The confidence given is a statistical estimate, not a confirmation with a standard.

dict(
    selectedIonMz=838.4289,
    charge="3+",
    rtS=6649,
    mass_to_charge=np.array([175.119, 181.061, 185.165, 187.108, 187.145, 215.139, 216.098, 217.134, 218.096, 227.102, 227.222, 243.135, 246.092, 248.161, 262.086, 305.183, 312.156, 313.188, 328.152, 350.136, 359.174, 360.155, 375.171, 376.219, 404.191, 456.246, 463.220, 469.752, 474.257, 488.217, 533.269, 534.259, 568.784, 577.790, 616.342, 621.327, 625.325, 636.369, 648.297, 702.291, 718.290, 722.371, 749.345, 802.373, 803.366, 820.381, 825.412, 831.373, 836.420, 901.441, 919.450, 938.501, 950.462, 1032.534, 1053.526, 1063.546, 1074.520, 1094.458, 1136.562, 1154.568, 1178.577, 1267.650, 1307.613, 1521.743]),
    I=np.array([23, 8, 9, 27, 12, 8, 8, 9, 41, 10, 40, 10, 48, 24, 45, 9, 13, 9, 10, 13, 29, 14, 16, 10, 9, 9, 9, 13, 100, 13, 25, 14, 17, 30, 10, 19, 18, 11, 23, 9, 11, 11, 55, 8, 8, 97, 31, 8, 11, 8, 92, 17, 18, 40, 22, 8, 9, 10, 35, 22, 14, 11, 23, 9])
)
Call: DVPPSINTTNIDTLLVATDQTER
How sure: 90%
Close rivals: none found
Modifications: none; Explained intensity: 31%; Bond coverage: 8 of 22; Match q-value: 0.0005; Protein match: CCR4-NOT transcription complex subunit 1 (cnot1, A1A5H6); Residues: 1057-1079; Precursor neutral mass: 2512.265 Da; Order not shown by the fragments: D1-P3, P4-L14, Q20-E22
Assignments: 175.119 [y1], 187.108 [a2], 312.156 [b3], 533.269 [y4], 648.297 [y5], 749.345 [y6], 802.373 [y7-H2O], 820.381 [y7], 901.441 [y8-H2O], 919.450 [y8], 1032.534 [y9]
Further peaks fit a co-eluting peptide: NMIPFDQM[Oxidation]TIEDLNNTFPETK (3+, m/z 838.73): 246.092 [b2], 248.161 [y2], 359.174 [b3], 474.257 [y4], 621.327 [y5], 722.371 [y6], 836.420 [y7], 950.462 [y8], 1063.546 [y9], 1178.577 [y10], 1307.613 [y11], 1521.743 [y13]

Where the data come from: Species sampled: Danio rerio. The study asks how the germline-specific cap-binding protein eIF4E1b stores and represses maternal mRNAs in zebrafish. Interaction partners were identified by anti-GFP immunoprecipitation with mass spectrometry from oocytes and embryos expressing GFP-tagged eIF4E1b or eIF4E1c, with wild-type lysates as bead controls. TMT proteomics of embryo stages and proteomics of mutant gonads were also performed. Digestion: trypsin. These are HCD spectra.